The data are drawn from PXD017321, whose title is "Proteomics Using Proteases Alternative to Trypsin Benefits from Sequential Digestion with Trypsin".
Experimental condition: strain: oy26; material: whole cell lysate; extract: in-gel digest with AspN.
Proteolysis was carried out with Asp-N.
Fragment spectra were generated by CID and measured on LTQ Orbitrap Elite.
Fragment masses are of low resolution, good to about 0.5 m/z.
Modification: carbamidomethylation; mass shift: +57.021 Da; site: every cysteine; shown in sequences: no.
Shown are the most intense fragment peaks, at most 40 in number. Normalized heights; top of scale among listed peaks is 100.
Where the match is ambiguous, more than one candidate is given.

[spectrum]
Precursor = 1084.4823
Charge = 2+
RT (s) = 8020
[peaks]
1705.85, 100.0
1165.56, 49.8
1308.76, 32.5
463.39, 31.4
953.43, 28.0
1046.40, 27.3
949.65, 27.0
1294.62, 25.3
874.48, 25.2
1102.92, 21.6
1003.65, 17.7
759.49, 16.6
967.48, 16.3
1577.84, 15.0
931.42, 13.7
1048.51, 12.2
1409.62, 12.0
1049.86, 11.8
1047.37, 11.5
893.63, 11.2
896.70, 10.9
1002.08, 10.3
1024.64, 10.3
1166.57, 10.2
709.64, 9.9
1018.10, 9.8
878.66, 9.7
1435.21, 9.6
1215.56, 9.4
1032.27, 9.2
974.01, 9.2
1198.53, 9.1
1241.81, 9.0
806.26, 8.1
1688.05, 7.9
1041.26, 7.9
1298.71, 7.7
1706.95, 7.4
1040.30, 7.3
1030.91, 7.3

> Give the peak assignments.
y4 = 463.39, y7 +PAK = 759.49, y8 +D = 874.48, y9 +E = 1003.65, y11 +LV = 1215.56, b6 = 806.26, b7 +F = 953.43, b9 +LV = 1165.56, b10 +E = 1294.62, b11 +D = 1409.62, b13 +PA = 1577.84, b14 +K = 1705.85, b17++ +PAE = 1002.08, b8-H2O = 1048.51, b9 13C = 1166.57, b14 13C = 1706.95

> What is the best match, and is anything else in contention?
(ac)-MDSWEDFLVEDPAKPAEF - 99%

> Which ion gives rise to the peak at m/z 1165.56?
m/z 1165.56 represents b9, namely the first 9 residues (MDSWEDFLV), charge 1+.